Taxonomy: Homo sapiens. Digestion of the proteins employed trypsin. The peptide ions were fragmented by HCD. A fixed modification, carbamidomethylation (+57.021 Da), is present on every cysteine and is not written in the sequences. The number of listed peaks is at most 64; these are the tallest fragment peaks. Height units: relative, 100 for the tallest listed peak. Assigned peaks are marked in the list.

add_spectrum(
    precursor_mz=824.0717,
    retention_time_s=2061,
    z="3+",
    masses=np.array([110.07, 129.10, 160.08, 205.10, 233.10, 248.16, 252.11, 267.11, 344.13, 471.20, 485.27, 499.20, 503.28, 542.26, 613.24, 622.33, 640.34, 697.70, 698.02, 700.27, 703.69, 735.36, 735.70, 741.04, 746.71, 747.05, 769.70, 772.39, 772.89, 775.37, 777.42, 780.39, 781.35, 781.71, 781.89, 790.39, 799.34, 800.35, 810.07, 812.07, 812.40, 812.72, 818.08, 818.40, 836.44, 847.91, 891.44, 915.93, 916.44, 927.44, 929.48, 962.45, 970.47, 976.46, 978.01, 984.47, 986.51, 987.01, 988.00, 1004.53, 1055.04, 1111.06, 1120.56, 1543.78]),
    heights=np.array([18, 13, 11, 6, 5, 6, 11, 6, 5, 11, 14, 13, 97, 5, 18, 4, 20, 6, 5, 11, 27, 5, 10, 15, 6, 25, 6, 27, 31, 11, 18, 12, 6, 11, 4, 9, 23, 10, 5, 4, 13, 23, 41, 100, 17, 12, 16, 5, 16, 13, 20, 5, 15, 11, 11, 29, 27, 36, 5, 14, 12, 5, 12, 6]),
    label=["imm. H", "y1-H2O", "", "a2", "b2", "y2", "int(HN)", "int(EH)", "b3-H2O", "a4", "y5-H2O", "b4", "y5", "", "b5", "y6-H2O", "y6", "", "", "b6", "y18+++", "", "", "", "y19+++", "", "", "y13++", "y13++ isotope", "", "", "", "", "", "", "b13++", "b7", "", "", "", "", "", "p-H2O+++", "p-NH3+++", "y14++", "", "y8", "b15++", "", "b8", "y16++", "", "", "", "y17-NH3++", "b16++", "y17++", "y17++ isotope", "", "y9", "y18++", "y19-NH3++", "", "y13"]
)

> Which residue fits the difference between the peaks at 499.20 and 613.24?
They sit 114.04 apart, and that matches asparagine (N) (residue mass 114.04).

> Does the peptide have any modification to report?
None.

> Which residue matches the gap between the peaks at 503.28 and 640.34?
The gap equals 137.06 and corresponds to histidine (H), which has a residue mass of 137.06.

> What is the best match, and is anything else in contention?
- MTEHNSVKPWQQLNHHPGTTK [confident, 99%]